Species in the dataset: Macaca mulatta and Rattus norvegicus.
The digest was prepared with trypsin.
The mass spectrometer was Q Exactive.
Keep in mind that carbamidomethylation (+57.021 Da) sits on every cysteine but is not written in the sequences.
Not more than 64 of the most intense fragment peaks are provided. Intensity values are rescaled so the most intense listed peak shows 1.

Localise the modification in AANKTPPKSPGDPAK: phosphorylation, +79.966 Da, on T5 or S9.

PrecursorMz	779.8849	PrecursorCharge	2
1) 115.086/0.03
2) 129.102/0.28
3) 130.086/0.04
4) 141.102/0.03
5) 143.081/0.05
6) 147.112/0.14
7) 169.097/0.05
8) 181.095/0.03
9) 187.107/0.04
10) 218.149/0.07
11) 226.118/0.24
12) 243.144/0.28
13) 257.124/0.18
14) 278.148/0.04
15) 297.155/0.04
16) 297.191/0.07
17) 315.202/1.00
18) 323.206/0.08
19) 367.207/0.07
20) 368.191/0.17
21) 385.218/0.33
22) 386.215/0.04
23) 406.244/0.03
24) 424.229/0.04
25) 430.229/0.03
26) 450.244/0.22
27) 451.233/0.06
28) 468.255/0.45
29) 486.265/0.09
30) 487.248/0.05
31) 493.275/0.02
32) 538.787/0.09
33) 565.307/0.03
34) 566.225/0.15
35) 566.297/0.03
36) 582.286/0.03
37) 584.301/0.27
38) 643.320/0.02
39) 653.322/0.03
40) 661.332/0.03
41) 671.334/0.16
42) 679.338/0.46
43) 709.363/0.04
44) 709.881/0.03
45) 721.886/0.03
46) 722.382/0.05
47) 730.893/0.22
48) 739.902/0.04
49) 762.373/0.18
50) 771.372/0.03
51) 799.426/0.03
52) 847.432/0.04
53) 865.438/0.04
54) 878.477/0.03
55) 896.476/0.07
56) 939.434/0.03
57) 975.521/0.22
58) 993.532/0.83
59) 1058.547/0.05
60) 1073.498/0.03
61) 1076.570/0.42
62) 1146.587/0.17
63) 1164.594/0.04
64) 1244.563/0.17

b5 at 566.225, y7 at 671.334 and y10 at 993.532 can be matched with the modification on T5, but not with it on S9. Site assignment: T5 (AANKT(+79.97)PPKSPGDPAK).

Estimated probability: 99%
Peak assignments:
m/z 147.112: y1
m/z 218.149: y2
m/z 315.202: y3
m/z 430.229: y4
m/z 487.248: y5
m/z 584.301: y6
m/z 671.334: y7
m/z 799.426: y8
m/z 896.476: y9
m/z 993.532: y10
m/z 143.081: b2
m/z 257.124: b3
m/z 385.218: b4
m/z 566.225: b5
m/z 1244.563: b12
m/z 129.102: y1-H2O
m/z 130.086: y1-NH3
m/z 297.191: y3-H2O
m/z 653.322: y7-H2O
m/z 878.477: y9-H2O
m/z 975.521: y10-H2O
m/z 1076.570: y11-H3PO4
m/z 538.787: y11-H3PO4++
m/z 367.207: b4-H2O
m/z 368.191: b4-NH3
m/z 468.255: b5-H3PO4
m/z 565.307: b6-H3PO4
m/z 1146.587: b12-H3PO4
m/z 115.086: a2
m/z 730.893: prec-H3PO4++
m/z 771.372: prec-NH3++
m/z 141.102: int PA-CO
m/z 169.097: int PA
m/z 243.144: int NK
m/z 323.206: int PPK
m/z 582.286: int PKSPGD